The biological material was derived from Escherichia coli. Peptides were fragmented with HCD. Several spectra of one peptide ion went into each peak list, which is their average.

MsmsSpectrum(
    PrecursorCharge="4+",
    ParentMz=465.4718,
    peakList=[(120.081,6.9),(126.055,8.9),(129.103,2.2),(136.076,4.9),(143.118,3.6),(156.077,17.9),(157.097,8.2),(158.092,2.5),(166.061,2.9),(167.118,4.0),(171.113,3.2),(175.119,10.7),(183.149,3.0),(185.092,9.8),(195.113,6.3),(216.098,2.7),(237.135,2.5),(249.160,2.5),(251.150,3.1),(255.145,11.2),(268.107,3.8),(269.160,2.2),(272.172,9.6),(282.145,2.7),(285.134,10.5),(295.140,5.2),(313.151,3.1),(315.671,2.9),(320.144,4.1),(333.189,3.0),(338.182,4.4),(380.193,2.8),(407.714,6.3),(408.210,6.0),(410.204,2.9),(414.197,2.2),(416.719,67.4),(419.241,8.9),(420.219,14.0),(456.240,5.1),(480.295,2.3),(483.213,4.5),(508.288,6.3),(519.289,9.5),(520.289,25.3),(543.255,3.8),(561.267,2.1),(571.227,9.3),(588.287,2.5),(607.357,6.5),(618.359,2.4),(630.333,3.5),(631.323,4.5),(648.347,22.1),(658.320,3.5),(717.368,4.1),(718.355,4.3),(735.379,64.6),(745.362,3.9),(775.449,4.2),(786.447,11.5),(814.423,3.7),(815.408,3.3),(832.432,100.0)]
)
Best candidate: FHN(deam)GNLPLHENGMQIH, 0.65; alternatively FHNGN(deam)LPLHENGMQIH, 0.25
Assignments for the leading candidate:
120.081 immonium F
156.077 y1
251.150 y2-H2O
269.160 y2
285.134 b2
380.193 y3-NH3
483.213 y8++
571.227 b5
588.287 y10++